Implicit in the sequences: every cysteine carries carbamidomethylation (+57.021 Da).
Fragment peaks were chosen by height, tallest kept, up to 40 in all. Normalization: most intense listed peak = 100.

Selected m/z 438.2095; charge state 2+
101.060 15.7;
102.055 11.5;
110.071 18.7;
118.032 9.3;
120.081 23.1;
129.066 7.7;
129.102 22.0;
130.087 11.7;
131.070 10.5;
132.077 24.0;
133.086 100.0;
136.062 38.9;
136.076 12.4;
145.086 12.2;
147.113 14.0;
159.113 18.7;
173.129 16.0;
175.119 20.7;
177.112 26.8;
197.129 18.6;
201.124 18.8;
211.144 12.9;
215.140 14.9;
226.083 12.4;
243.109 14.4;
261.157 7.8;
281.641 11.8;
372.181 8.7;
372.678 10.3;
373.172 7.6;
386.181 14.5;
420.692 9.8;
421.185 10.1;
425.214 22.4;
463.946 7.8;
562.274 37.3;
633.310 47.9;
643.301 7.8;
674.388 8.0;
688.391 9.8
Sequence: NQAHSYR (fairly high, 95%)
Chemical formula: C36H54N14O12; Monoisotopic mass: 874.4046 Da; Mass error: -0.1 ppm; Share of listed intensity explained: 30%; Measured neutral mass: 874.404 Da; Order taken from the database: N1-Q2, S5-Y6
Explained peaks:
101.060 15.7 (?);
102.055 11.5 (?);
110.071 18.7 (imm. H);
118.032 9.3 (?);
120.081 23.1 (?);
129.066 7.7 (?);
129.102 22.0 (?);
130.087 11.7 (?);
131.070 10.5 (?);
132.077 24.0 (?);
133.086 100.0 (?);
136.062 38.9 (?);
136.076 12.4 (imm. Y);
145.086 12.2 (?);
147.113 14.0 (?);
159.113 18.7 (?);
173.129 16.0 (?);
175.119 20.7 (y1);
177.112 26.8 (?);
197.129 18.6 (?);
201.124 18.8 (?);
211.144 12.9 (?);
215.140 14.9 (?);
226.083 12.4 (b2-NH3);
243.109 14.4 (b2);
261.157 7.8 (?);
281.641 11.8 (y4²⁺);
372.181 8.7 (y6-H2O²⁺);
372.678 10.3 (y6-NH3²⁺);
373.172 7.6 (?);
386.181 14.5 (?);
420.692 9.8 (?);
421.185 10.1 (?);
425.214 22.4 (y3);
463.946 7.8 (?);
562.274 37.3 (y4);
633.310 47.9 (y5);
643.301 7.8 (?);
674.388 8.0 (?);
688.391 9.8 (?)

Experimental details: Proteolysis was carried out with trypsin. Instrument and fragmentation method: Orbitrap Exploris 240, HCD.